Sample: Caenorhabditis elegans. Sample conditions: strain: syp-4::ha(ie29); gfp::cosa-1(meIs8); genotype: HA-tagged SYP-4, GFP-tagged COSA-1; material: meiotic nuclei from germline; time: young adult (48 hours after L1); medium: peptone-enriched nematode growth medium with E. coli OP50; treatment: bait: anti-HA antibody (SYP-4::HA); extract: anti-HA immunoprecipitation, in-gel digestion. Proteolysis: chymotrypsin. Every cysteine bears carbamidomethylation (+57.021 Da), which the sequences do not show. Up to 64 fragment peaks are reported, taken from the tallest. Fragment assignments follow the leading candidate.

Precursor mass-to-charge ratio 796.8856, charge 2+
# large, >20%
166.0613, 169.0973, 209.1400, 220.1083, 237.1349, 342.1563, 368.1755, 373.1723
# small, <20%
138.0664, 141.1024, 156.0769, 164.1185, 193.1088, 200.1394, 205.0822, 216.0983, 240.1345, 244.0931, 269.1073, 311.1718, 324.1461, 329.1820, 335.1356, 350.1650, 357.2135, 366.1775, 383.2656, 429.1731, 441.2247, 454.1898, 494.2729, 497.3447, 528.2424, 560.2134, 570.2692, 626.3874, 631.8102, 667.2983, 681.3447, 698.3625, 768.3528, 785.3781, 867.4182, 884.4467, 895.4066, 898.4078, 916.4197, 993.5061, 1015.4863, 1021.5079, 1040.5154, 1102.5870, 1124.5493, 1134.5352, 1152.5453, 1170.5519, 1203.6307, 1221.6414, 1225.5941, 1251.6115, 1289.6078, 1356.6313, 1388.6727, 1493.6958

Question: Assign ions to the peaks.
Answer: 237.1349 b2 | 342.1563 y2 | 368.1755 b3 | 209.1400 a2 | 1152.5453 b10 | 269.1073 HM internal | 1356.6313 y11 | 1225.5941 y10 | 324.1461 y2-H2O | 494.2729 KEVH internal | 698.3625 y5 | 895.4066 b8 | 1134.5352 b10-H2O | 1124.5493 a10 | 1493.6958 y12 | 366.1775 EVH internal | 441.2247 y3 | 1040.5154 y8 | 244.0931 NE internal | 667.2983 b6 | 216.0983 NE-CO internal | 350.1650 b3-H2O | 570.2692 y4 | 454.1898 HMGQ internal | 1251.6115 b11 | 357.2135 EVK internal | 1388.6727 b12 | 867.4182 a8 | 429.1731 GQNE internal

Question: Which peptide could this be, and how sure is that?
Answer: VHMGQNEVKEVHW, secure, 99%